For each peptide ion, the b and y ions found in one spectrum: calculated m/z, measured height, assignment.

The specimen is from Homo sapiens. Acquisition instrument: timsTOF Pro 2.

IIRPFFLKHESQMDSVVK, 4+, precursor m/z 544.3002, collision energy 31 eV
246.181; 25 "y2"
432.282; 66 "y4"
627.398; 100 "b5"
641.377; 94 "b10²⁺"
678.349; 91 "y6"
684.893; 25 "b11²⁺"

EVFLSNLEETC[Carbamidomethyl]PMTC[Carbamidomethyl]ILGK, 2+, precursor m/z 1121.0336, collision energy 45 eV
317.218; 25 "y3"
376.187; 98 "b3"
430.302; 12 "y4"
489.271; 53 "b4"
576.303; 46 "b5"
590.333; 100 "y5"
690.346; 12 "b6"
691.381; 51 "y6"
803.430; 64 "b7"
822.421; 31 "y7"
919.474; 89 "y8"
932.472; 13 "b8"
1061.515; 18 "b9"
1079.505; 45 "y9"
1162.563; 42 "b10"
1180.552; 34 "y10"
1309.595; 24 "y11"
1322.593; 52 "b11"
1438.637; 16 "y12"
1551.722; 29 "y13"
1665.765; 27 "y14"

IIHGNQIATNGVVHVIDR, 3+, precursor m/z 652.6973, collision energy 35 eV
364.234; 50 "b3"
403.230; 30 "y3"
502.298; 53 "y4"
555.307; 57 "y10²⁺"
590.825; 64 "y11²⁺"
639.357; 41 "y5"
659.367; 54 "b13²⁺"
663.357; 100 "b6"
738.426; 14 "y6"
776.441; 33 "b7"
796.929; 61 "y15²⁺"
837.494; 33 "y7"
894.516; 47 "y8"
948.526; 26 "b9"
1008.559; 47 "y9"
1180.643; 62 "y11"

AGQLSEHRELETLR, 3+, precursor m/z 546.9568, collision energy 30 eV
288.203; 50 "y2"
362.175; 23 "b7²⁺"
458.764; 77 "y7²⁺"
518.293; 69 "y4"
527.294; 69 "y8²⁺"
625.810; 25 "b11²⁺"
635.331; 56 "y10²⁺"
676.334; 46 "b12²⁺"
691.873; 100 "y11²⁺"
723.342; 62 "b7"
755.902; 88 "y12²⁺"
760.420; 67 "y6"
784.413; 92 "y13²⁺"

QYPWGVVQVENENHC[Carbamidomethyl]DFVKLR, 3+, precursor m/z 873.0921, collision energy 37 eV
537.779; 17 "y8²⁺"
662.435; 40 "y5"
731.351; 17 "b6"
830.399; 40 "y13²⁺"
943.963; 62 "y15²⁺"
993.497; 82 "y16²⁺"
1022.007; 82 "y17²⁺"
1115.047; 45 "y18²⁺"
1163.573; 100 "y19²⁺"
1300.632; 17 "b11"
1317.637; 55 "y10"

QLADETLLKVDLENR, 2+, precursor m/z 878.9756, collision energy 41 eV
242.150; 75 "b2"
289.162; 49 "y2"
313.187; 26 "b3"
418.204; 73 "y3"
531.289; 100 "y4"
646.315; 25 "y5"
658.304; 28 "b6"
745.384; 74 "y6"
771.388; 36 "b7"
873.479; 36 "y7"
884.472; 45 "b8"
986.563; 39 "y8"
1099.647; 31 "y9"
1111.636; 28 "b10"
1200.695; 47 "y10"
1226.663; 11 "b11"
1329.737; 45 "y11"
1444.764; 61 "y12"
1515.801; 11 "y13"

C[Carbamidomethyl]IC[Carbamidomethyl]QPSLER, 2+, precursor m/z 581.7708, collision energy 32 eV
274.122; 27 "b2"
434.153; 19 "b3"
504.278; 17 "y4"
562.211; 14 "b4"
601.330; 100 "y5"
729.389; 12 "y6"
889.420; 54 "y7"
988.423; 10 "b8"
1002.504; 4 "y8"